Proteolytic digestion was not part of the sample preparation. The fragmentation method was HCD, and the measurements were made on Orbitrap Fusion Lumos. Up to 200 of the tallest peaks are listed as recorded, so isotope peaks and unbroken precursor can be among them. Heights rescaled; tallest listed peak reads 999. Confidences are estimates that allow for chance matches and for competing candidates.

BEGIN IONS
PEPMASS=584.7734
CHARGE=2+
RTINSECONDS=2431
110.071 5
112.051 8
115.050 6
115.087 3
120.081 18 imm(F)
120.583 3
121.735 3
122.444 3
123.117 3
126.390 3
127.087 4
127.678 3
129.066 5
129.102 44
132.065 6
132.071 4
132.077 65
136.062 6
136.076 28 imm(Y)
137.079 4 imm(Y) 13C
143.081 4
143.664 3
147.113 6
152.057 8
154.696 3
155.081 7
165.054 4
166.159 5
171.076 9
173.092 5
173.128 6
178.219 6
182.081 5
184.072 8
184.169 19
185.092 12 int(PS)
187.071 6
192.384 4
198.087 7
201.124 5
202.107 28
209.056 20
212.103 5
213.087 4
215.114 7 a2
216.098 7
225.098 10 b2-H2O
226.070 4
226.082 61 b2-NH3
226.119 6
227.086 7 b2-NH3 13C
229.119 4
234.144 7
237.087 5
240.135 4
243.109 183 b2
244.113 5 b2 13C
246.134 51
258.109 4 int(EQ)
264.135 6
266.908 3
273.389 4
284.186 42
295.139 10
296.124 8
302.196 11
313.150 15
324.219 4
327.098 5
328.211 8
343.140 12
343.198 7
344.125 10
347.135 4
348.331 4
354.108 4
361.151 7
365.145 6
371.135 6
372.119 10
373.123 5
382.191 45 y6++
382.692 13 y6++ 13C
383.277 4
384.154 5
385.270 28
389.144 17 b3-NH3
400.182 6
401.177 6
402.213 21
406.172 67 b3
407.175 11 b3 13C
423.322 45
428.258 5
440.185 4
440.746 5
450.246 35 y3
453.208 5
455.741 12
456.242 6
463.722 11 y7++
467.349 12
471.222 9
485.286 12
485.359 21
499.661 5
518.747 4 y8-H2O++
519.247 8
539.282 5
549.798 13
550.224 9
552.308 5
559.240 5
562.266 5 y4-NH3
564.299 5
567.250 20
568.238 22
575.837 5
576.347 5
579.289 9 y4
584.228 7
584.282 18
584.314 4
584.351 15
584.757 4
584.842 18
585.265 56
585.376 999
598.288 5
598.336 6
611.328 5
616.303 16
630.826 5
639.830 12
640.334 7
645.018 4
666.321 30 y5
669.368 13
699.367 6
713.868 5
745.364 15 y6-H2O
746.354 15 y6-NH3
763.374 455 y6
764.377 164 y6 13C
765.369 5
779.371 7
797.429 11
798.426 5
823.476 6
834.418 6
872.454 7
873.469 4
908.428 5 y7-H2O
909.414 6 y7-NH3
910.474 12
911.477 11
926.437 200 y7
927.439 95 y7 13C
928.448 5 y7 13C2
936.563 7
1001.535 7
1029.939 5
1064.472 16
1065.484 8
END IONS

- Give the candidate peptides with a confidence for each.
  NQYPSEQRF (almost certain)

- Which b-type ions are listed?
  b2 and b3.

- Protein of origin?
  ETS translocation variant 5 (ETV5, P41161), residues 210 to 218.

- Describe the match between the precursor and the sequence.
  The expected m/z is 584.7727, making the error +1.2 ppm.

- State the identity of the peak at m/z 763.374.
  At m/z 763.374 the ion is y6, which denotes the last 6 residues (PSEQRF), charge 1+.